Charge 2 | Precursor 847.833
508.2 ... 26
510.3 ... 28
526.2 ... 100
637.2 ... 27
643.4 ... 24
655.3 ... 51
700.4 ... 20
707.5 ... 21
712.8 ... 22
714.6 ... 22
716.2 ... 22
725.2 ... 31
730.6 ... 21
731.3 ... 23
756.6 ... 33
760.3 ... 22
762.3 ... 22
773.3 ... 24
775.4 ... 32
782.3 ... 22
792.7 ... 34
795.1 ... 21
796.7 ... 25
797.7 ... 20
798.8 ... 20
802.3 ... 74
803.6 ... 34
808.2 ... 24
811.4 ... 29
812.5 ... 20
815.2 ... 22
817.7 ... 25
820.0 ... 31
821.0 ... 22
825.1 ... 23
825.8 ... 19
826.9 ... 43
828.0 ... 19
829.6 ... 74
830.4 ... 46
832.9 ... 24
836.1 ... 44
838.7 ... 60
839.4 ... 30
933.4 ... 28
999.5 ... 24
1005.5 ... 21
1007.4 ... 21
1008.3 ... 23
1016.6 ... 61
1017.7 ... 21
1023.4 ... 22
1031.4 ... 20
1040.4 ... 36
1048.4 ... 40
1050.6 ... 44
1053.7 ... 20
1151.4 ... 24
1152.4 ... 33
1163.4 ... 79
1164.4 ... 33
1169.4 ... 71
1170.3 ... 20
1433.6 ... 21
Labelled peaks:
526.2  y4
655.3  y5
802.3  y6
933.4  y7
1048.4  y8
1163.4  y9
1433.6  y12
762.3  b7
1040.4  b9
1169.4  b10
508.2  y4-H2O
637.2  y5-H2O
1023.4  b9-NH3
1151.4  b10-H2O
1152.4  b10-NH3
838.7  precursor-H2O(2+)
1164.4  y9 isotope
1170.3  b10 isotope
Interpretation: C(cam)TNGVDDMFEPHSW
Conf.: almost certain, 99%
PTMs: carbamidomethylation on C1
Formula: C72H99N19O25S2
Bonds covered: 7 of 13
Protein: Lysosomal Pro-X carboxypeptidase (PRCP, P42785)
Taxon: Homo sapiens
Precursor neutral mass: 1693.651 Da

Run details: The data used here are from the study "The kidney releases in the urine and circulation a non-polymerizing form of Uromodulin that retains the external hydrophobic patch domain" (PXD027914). The sample comes from Homo sapiens. Proteolysis: chymotrypsin. The spectra were recorded with CID fragmentation. Fragments were measured at unit resolution, so match them within 0.5 m/z.